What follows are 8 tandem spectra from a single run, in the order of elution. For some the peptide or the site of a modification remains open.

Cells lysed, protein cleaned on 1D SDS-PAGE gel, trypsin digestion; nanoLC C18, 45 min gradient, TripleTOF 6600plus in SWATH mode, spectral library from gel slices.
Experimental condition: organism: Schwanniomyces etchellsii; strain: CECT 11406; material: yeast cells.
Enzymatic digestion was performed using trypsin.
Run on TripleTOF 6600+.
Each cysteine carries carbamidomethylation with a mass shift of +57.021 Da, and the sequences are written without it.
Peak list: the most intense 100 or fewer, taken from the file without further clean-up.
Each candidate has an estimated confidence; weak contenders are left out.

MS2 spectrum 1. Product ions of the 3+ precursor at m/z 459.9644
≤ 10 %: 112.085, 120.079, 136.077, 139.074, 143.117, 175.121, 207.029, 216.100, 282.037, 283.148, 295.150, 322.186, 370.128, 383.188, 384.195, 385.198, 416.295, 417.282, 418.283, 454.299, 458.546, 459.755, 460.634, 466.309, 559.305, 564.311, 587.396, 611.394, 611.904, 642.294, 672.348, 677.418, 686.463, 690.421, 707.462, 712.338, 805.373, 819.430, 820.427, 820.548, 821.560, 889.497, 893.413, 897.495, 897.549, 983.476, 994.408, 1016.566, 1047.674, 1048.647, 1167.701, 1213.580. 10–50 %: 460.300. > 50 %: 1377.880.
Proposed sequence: RPLVLQLINRR (prob. 90%)
Modifications: none
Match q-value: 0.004
Observed mass: 1376.871 Da
Residues whose order the peaks leave open: P2-Q6, I8-N9
Ions assigned: 454.299 [prec-17^3+], 611.394 [y10^2+], 707.462 [b6], 820.548 [b7], 175.121 [y1], 1047.674 [b9]

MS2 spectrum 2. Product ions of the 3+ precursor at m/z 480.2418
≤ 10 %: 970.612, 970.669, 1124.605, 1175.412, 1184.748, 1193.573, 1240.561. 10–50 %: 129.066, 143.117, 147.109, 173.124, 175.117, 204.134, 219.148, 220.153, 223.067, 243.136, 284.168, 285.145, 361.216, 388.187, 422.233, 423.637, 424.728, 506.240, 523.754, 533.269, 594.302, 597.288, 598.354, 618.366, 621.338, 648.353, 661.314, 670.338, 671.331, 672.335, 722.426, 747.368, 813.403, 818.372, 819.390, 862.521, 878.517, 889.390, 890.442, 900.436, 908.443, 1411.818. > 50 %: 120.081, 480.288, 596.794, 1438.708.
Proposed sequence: VFFHTDAAQAFGK (prob. 90%)
Modifications: none
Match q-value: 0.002
Observed mass: 1437.704 Da
Residues whose order the peaks leave open: F3-H4, T5-A7, A8-Q9, A10-F11, G12-K13
Ions assigned: 596.794 [y11^2+], 1438.708 [prec], 120.081 [imm(F)], 422.233 [y4], 219.148 [a2], 533.269 [y5-17], 908.443 [y9], 670.338 [y12^2+], 621.338 [y6], 661.314 [y12-18^2+], 204.134 [y2], 818.372 [b7], 890.442 [y9-18]

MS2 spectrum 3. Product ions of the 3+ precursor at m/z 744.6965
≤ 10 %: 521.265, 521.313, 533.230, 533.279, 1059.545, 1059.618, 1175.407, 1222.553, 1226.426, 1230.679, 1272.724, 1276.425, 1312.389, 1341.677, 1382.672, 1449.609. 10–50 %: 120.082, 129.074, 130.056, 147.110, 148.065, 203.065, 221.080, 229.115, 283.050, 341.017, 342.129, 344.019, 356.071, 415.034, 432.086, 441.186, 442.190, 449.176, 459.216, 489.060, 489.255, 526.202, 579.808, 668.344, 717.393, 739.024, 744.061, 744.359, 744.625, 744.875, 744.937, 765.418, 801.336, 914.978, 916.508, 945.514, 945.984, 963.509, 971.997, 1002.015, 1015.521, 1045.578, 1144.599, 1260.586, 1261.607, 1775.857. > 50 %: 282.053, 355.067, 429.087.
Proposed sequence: DSSNSNVEQLLAQEAEKQNK (prob. 90%)
Modifications: none
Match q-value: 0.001
Observed mass: 2231.068 Da
Residues whose order the peaks leave open: D1-S2, S5-L10, L11-E14, A15-K20
Ions assigned: 1015.521 [y18^2+], 914.978 [y16^2+], 203.065 [b2], 739.024 [prec-17^3+], 971.997 [y17^2+], 579.808 [y10^2+], 717.393 [y6]

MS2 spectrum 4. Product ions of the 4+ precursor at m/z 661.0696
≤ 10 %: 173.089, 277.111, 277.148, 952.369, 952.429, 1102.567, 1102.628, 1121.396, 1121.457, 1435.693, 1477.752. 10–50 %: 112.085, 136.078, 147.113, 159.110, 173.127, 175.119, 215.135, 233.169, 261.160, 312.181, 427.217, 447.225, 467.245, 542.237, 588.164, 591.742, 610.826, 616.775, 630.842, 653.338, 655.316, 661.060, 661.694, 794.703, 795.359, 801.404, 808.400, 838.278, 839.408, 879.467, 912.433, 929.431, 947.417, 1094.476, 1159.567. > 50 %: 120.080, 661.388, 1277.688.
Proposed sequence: FLQVM[Oxidation]QKHGYIGEFEYIDDHR (prob. 90%)
Modifications: oxidation on M5
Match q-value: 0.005
Observed mass: 2640.249 Da
Residues whose order the peaks leave open: F1-L2, Q3-E13
Ions assigned: 120.080 [imm(F)], 233.169 [a2], 947.417 [y7], 136.078 [imm(Y)], 542.237 [y4], 655.316 [y5], 839.408 [b14-17^2+], 312.181 [y2], 912.433 [b15^2+], 1094.476 [y8], 175.119 [y1], 261.160 [b2], 447.225 [int(IGEF)]

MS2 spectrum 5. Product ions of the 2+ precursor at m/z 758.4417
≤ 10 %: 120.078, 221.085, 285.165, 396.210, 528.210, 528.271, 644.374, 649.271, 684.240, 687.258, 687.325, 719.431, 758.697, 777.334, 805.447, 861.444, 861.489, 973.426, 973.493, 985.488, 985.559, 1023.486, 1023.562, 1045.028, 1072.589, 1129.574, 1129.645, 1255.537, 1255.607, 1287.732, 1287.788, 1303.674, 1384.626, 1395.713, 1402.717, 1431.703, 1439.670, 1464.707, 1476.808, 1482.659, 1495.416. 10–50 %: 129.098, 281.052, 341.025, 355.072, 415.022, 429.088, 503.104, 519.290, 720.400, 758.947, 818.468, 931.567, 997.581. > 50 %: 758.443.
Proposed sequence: DIVEKLVSLPFQK (prob. 50%); something else (prob. 50%)
Observed mass: 1514.869 Da
Ions assigned: 758.443 [prec^2+], 758.947 [prec^2+ isotope], 519.290 [y4], 818.468 [y7], 931.567 [y8], 997.581 [b9], 120.078 [imm(F)], 644.374 [y11^2+], 1287.788 [y11]

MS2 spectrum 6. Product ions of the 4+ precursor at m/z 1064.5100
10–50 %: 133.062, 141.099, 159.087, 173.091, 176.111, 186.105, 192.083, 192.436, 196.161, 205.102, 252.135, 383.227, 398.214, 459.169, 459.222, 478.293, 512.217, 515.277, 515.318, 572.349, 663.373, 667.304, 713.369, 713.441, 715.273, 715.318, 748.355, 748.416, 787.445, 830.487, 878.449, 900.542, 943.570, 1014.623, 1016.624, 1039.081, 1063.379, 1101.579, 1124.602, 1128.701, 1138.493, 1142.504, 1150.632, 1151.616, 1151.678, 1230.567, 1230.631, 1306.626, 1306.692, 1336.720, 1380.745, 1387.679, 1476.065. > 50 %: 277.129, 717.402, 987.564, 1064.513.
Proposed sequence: EFVEQEFNDGCTEPLPLGFTFSYPATQYSINTGVLQR (prob. 60%); something else (prob. 40%)
Observed mass: 4254.011 Da
Ions assigned: 1064.513 [prec^4+], 987.564 [y9], 787.445 [y7], 572.349 [y5], 900.542 [y8], 1138.493 [b9], 1150.632 [y10], 1230.631 [y22^2+]

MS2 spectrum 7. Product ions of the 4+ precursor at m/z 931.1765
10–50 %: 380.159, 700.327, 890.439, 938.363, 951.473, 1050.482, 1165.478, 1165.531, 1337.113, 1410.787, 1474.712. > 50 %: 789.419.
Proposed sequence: LPEGTTIVDKLIEMTDGGCDYTFDCTGNVNVMR (prob. 60%); something else (prob. 40%)
Observed mass: 3720.677 Da
Ions assigned: 789.419 [y7], 890.439 [y8], 1050.482 [y9], 1165.531 [y10]

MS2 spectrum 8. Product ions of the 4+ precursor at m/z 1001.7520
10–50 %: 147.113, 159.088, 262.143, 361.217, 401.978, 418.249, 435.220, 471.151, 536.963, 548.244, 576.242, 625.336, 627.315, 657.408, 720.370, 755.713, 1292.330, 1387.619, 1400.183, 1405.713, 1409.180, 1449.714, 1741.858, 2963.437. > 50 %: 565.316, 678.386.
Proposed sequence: TKNPWPNVDSHSGVLLQYYGLTEESFYTVLFGVSR (prob. 60%); something else (prob. 40%)
Observed mass: 4002.979 Da
Ions assigned: 565.316 [y5], 678.386 [y6], 418.249 [y4], 361.217 [y3], 435.220 [int(YGLT)], 627.315 [b5], 1400.183 [b25-17^2+], 2963.437 [b26]